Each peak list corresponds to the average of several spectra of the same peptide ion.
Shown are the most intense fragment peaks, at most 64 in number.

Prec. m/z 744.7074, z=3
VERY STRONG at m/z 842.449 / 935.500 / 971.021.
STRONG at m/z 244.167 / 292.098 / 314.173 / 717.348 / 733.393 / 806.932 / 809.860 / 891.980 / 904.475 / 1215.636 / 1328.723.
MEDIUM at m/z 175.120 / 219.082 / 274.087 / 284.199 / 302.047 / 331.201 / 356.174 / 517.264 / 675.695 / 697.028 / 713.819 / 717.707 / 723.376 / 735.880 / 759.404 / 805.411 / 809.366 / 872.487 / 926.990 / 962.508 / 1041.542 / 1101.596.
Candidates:
1) GSM(ox)ASVAFHLNTQLNKGESPK | 0.99
Modifications: oxidation on M3; Formula: C95H154N28O32S; Calculated monoisotopic mass: 2231.1005 Da; Explained intensity: 72%; Bond coverage: 14 of 20; Residues whose order the peaks leave open: G1-M3, T12-Q13, N15-K16, G17-E18, P20-K21
Annotation: 935.500 (y17++), 971.021 (y18++), 842.449 (y15++), 891.980 (y16++), 292.098 (b3), 733.393 (y13++), 244.167 (y2), 1215.636 (y11), 806.932 (y14++), 314.173 (y3-NH3), 1328.723 (y12), 331.201 (y3), 759.404 (y7), 517.264 (y5), 274.087 (b3-H2O), 723.376 (p-CH4SO+++), 872.487 (y8), 962.508 (y18-NH3++), 1101.596 (y10), 219.082 (int(M(ox)A)), 926.990 (y17-NH3++), 356.174 (int(AFH))

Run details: This sample is of Escherichia coli origin. Which fragmentation method? HCD.